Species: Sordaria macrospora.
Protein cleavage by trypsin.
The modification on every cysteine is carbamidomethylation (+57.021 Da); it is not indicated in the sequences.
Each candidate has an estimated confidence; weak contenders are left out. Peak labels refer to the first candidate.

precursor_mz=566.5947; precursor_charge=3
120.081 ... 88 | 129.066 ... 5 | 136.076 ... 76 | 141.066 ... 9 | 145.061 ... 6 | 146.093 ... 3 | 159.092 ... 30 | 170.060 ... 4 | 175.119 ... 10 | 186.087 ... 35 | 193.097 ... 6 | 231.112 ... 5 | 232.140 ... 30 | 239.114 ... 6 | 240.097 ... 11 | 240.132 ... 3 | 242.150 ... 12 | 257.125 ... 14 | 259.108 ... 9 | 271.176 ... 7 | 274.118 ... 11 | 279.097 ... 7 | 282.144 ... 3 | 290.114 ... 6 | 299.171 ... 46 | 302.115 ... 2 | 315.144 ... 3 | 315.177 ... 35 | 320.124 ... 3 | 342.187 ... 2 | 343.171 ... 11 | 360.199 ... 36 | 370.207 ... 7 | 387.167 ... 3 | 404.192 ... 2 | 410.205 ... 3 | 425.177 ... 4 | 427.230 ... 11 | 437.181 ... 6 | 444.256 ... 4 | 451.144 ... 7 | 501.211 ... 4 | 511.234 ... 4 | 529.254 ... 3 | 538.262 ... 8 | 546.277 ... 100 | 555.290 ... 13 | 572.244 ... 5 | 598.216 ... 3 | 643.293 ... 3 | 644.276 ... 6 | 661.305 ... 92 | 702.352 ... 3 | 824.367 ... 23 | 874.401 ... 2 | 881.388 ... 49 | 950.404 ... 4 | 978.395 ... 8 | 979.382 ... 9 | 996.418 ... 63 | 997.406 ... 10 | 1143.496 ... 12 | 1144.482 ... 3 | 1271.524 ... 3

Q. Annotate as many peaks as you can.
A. 120.08 immonium F, 136.08 immonium Y, 159.09 immonium W, 175.12 y1, 186.09 b2, 232.14 y2, 242.15 int. IQ, 257.13 int. QQ, 271.18 a3, 274.12 int. DW-CO, 279.10 int. YD, 282.14 b3-NH3, 299.17 b3, 302.12 int. DW, 315.14 int. WQ, 320.12 int. FN(+0.98)G, 342.19 y3-H2O, 343.17 y3-NH3, 360.20 y3, 370.21 int. IQQ, 404.19 int. QQF, 410.21 b4-NH3, 427.23 b4, 451.14 int. N(+0.98)GYD, 529.25 y4-NH3, 538.26 b5-NH3, 546.28 y4, 555.29 b5, 572.24 y9 2+, 643.29 y5-H2O, 644.28 y5-NH3, 661.31 y5, 702.35 b6, 824.37 y6, 874.40 b8, 881.39 y7, 978.40 y8-H2O, 979.38 y8-NH3, 996.42 y8, 1143.50 y9

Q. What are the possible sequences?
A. NAIQQFN(+0.98)GYDWQGR
P(correct): 0.99

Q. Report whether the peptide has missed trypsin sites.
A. Missed cleavages: none.

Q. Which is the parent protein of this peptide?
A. RRM domain-containing protein (SMACR_08294, A0A8S8ZQ09), residues 229 to 242.

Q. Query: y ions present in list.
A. y1, y2, y3, y4, y5, y6, y7, y8 and y9.